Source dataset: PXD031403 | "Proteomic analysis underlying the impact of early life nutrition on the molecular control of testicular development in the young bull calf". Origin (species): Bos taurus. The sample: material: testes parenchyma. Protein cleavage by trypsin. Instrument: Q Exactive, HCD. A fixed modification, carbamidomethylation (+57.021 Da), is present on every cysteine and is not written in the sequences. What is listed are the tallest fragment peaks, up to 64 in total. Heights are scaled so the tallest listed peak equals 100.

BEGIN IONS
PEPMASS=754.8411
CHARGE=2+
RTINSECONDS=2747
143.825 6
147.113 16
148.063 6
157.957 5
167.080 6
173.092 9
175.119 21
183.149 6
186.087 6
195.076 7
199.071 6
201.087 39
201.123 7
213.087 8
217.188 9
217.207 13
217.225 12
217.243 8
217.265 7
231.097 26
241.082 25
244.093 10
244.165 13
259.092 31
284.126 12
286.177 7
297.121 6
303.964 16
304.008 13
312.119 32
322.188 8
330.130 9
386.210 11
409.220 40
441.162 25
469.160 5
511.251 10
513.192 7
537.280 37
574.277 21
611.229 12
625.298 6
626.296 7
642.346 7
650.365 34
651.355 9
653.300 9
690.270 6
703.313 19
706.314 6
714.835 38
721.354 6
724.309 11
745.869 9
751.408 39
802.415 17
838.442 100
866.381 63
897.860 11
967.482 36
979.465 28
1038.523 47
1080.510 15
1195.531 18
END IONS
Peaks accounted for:
175.119 y1 +R
386.210 y4 +GGP
574.277 y6 +GM
703.313 y7 +E
866.381 y8 +Y
979.465 y9 +I
1080.510 y10 +T
1195.531 y11 +D
186.087 b2 +AN
653.300 y12-H2O^2+
297.121 b3-NH3
513.192 b5-NH3
625.298 b6-H2O
Sequence: ANQDTIYEGMGGPR - 99%
Modified residues: none
Mass error: -3.2 ppm
Intensity explained: 21%
Bond coverage: 9 of 13
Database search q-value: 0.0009
Protein match: Collagen type V alpha 1 chain (COL5A1, A0AAA9TLZ9)
Location: 445-458
Measured neutral mass: 1507.668 Da
Cleavage: one end was not made by the enzyme